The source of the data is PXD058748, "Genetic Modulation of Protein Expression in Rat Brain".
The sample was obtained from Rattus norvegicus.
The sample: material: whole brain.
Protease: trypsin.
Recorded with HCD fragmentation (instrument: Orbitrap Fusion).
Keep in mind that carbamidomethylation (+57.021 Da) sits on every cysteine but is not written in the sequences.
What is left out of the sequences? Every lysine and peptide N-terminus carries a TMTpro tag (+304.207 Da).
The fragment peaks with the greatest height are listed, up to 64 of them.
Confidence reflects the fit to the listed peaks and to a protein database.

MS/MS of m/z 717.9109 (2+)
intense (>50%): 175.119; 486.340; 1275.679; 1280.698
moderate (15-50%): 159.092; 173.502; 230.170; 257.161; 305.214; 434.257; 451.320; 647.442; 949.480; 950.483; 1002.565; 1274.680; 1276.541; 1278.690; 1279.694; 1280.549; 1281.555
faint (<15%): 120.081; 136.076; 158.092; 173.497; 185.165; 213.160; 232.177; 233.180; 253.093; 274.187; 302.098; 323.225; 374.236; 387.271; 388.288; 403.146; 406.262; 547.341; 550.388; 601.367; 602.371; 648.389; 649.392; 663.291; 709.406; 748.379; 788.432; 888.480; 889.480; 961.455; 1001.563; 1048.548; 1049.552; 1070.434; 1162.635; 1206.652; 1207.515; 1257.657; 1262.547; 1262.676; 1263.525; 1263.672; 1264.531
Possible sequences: {"ELTGEDVLVR": "near certain"}
Modified residues: only the fixed ones
Error: +1.5 ppm
Explained intensity: 33%
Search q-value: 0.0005
Protein match: 26S proteasome non-ATPase regulatory subunit 5 (Psmd5, G3V8G2)
Residues: 215-224
Species: Rattus norvegicus
Residues whose order the peaks leave open: G4-E5
Peaks accounted for:
158.092: y1-NH3
175.119: y1
257.161: y2-NH3
274.187: y2
302.098: GED internal
305.214: whole tag
387.271: y3
403.146: TGED internal
406.262: a1
434.257: b1
486.340: y4
547.341: b2
601.367: y5
648.389: b3
888.480: y8
949.480: b6
1001.563: y9
1048.548: b7